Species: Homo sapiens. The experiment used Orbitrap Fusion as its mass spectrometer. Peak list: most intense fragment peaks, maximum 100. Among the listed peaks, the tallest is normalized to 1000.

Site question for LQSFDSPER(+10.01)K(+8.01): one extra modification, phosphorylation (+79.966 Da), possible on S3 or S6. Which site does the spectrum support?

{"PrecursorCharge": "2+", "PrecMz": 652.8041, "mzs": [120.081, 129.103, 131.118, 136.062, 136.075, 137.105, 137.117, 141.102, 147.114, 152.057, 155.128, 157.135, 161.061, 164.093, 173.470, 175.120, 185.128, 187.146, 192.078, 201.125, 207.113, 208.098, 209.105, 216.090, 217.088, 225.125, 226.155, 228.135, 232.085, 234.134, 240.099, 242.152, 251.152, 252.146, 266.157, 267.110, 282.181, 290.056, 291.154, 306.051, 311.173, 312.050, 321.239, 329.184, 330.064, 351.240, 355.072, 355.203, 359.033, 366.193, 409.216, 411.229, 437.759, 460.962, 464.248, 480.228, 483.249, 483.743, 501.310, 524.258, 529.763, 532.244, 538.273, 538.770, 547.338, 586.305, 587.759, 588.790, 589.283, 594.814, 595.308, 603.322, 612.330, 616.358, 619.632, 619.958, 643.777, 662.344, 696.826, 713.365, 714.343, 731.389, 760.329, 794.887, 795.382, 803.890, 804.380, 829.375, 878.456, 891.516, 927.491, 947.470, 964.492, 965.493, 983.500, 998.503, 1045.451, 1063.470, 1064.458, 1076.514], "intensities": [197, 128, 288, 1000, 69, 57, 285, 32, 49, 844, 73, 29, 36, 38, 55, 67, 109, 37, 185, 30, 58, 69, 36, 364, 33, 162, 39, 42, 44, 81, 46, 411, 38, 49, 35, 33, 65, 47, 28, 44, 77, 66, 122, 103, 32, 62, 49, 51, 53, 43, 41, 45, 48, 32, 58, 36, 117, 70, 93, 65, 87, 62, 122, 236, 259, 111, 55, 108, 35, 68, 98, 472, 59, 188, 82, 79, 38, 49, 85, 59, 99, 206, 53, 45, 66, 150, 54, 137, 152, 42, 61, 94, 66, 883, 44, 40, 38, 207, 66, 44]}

Judged by b(3) at 329.184, y(5) at 714.343 and y(6) at 829.375, the fit is to S6 and not to S3. Result: site S6, LQSFDS(+79.97)PER(+10.01)K(+8.01).

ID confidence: secure, 99%
Peak identities:
* 965.493 = y(8)-H3PO4
* 242.152 = b(2)
* 137.117 = y(1)-H2O
* 547.338 = y(4)
* 1063.470 = y(8)
* 731.389 = y(6)-H3PO4
* 120.081 = Imm-F
* 616.358 = y(5)-H3PO4
* 225.125 = b(2)-NH3
* 878.456 = y(7)-H3PO4
* 829.375 = y(6)
* 321.239 = y(2)
* 483.249 = y(8)-H3PO4^2
* 329.184 = b(3)
* 714.343 = y(5)
* 311.173 = b(3)-H2O
* 155.128 = y(1)
* 483.743 = y(8)-H3PO4^2 M+1
* 1064.458 = y(8) M+1
* 532.244 = y(8)^2
* 587.759 = y(9)-NH3^2
* 366.193 = y(6)-H3PO4^2
* 1045.451 = y(8)-H2O